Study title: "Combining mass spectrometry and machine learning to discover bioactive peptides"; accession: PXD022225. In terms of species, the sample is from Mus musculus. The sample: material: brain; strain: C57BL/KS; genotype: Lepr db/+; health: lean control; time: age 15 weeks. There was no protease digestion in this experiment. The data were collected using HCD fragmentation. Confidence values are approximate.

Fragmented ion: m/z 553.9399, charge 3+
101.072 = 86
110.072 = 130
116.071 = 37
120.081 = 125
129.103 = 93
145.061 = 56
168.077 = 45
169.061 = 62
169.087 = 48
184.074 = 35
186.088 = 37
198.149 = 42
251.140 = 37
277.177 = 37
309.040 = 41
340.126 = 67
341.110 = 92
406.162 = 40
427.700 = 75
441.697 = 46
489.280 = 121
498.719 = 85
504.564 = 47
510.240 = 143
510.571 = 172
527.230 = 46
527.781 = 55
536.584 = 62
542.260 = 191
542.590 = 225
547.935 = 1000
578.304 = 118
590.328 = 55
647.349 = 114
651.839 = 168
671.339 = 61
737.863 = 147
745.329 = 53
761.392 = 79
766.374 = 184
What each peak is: 489.280 y5, 590.328 y6, 647.349 y7, 761.392 y8, 527.781 y10^2, 578.304 y11^2, 651.839 y12^2, 737.863 y14^2, 766.374 y15^2, 186.088 b2, 168.077 b2-H2O, 169.061 b2-NH3, 340.126 b4-H2O, 341.110 b4-NH3, 745.329 b7-NH3, 441.697 b8-NH3^2, 498.719 b9-NH3^2, 527.230 b10-NH3^2, 101.072 a1, 547.935 precursor-H2O^3, 110.072 immonium H, 120.081 immonium F
Proposed peptide: QGGDFTRHNGTGGRSI
Confidence in the match: 99%
PTMs: none
Mass error: +6.3 ppm
Cleavages seen: 9 of 15
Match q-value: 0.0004
Source protein: Peptidyl-prolyl cis-trans isomerase A (Ppia, P17742)
Protein positions: 63-78
Precursor neutral mass: 1658.798 Da
Stretches of unproven order: G3-D4, R7-H8, G12-I16